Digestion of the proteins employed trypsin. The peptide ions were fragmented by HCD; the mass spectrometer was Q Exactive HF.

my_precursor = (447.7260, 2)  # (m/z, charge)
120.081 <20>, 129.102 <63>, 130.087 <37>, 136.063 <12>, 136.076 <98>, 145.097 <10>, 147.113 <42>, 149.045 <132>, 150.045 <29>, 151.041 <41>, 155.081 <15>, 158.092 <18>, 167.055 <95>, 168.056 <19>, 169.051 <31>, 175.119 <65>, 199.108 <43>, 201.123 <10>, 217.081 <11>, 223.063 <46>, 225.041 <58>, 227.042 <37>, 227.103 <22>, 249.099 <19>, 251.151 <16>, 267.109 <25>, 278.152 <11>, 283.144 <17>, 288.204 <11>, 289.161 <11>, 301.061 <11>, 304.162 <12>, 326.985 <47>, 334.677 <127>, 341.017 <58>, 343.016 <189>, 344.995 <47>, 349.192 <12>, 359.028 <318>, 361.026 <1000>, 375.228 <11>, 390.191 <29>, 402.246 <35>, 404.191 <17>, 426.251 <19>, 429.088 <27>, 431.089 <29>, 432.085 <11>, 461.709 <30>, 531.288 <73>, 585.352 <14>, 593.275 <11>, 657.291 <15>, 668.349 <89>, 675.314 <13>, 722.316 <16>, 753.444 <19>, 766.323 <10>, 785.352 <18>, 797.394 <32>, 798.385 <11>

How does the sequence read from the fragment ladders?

A neutral mass of 893.437 Da follows from the precursor at m/z 447.7260 with charge 2+.

y-ion series, C-terminus onward, starting at 19.018 (water plus a proton):
y1 175.119: +156.101 = R
y2 289.161: +114.042 = N
y3 402.246: +113.085 = L/I
y4 531.288: +129.042 = E
y5 668.349: +137.061 = H
y6 797.394: +129.045 = E
Last y -> MH+ (whole peptide): 97.05 = P

It matches PEHEINR, which is 893.436 Da by calculation. Note that the steps do not separate L from I.

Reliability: near certain, 99%
Peak identities: y(1)-NH3 = 158.092, y(1) = 175.119, a(2) = 199.108, b(2) = 227.103, y(2) = 289.161, y(5)++ = 334.677, y(6)-H2O++ = 390.191, y(3) = 402.246, y(4) = 531.288, y(5) = 668.349, y(6) = 797.394